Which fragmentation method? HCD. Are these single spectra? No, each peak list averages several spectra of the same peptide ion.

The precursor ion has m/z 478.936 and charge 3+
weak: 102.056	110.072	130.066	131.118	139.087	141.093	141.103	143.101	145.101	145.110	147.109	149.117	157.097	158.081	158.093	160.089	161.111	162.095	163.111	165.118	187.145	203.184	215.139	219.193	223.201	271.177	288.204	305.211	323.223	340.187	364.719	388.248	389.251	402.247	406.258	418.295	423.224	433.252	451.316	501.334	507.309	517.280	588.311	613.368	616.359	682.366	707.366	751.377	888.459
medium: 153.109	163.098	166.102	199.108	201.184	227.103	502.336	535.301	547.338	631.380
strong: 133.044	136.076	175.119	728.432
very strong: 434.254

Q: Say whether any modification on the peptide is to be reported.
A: Yes. To be listed: an iTRAQ 8-plex tag on the N-terminus and carbamidomethylation on C3.

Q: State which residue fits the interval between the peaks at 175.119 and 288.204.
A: A residue mass of 113.084, that of leucine or isoleucine (L/I), matches the observed gap of 113.085.

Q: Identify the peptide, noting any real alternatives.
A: [iTRAQ8plex]-EIC[Carbamidomethyl]PELTLR (high)

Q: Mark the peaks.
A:
| m/z | ion |
|---|---|
| 102.056 | Imm-E |
| 133.044 | Imm-C(cam) |
| 158.093 | y1-NH3 |
| 175.119 | y1 |
| 187.145 | internal LT-CO |
| 199.108 | internal PE-CO |
| 215.139 | internal LT |
| 227.103 | internal PE |
| 271.177 | y2-NH3 |
| 288.204 | y2 |
| 305.211 | cleaved tag |
| 340.187 | internal PEL |
| 364.719 | y6^2+ |
| 389.251 | y3 |
| 406.258 | a1 |
| 434.254 | b1 |
| 502.336 | y4 |
| 547.338 | b2 |
| 613.368 | y5-H2O |
| 631.380 | y5 |
| 707.366 | b3 |
| 728.432 | y6 |
| 888.459 | y7 |